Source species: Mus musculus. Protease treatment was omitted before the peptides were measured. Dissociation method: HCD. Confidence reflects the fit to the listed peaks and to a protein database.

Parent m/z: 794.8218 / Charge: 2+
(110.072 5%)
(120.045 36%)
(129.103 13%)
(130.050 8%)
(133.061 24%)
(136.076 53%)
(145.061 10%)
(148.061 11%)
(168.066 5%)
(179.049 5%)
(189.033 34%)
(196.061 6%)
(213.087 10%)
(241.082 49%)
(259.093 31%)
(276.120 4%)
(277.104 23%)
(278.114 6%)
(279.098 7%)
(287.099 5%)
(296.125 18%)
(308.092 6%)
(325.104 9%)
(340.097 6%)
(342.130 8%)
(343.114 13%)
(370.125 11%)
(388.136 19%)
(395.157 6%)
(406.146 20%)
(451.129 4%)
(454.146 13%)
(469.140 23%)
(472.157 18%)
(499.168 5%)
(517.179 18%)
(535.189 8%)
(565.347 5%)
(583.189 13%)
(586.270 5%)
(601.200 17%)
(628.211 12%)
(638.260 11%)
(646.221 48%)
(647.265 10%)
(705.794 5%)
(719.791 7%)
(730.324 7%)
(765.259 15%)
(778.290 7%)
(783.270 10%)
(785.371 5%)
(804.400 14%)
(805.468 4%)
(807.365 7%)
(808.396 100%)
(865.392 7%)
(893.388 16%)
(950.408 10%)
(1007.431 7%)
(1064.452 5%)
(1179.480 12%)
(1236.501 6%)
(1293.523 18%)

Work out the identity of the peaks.
133.061 [y1 +N] | 296.125 [y2 +Y] | 586.270 [b8] | 730.324 [b10 +GS] | 893.388 [b11 +Y] | 950.408 [b12 +G] | 1007.431 [b13 +G] | 1064.452 [b14 +G] | 1179.480 [b15 +D] | 1236.501 [b16 +G] | 1293.523 [b17 +G] | 647.265 [b17(2+)] | 278.114 [y2-H2O] | 279.098 [y2-NH3] | 638.260 [b17-H2O(2+)] | 719.791 [b18-H2O(2+)] | 865.392 [a11] | 287.099 [internal GGGD] | 136.076 [immonium Y]

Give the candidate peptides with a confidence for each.
GGGGGGSRGSYGGGDGGYN (prob. 99%)

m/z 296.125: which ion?
The ion observed at m/z 296.125 is y2. It represents the last 2 residues (YN), charge 1+.

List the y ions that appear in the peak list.
y1 and y2.

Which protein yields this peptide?
Heterogeneous nuclear ribonucleoprotein A3 (Hnrnpa3, Q8BG05), residues 250 to 268; number of other genes with the same peptide: 1.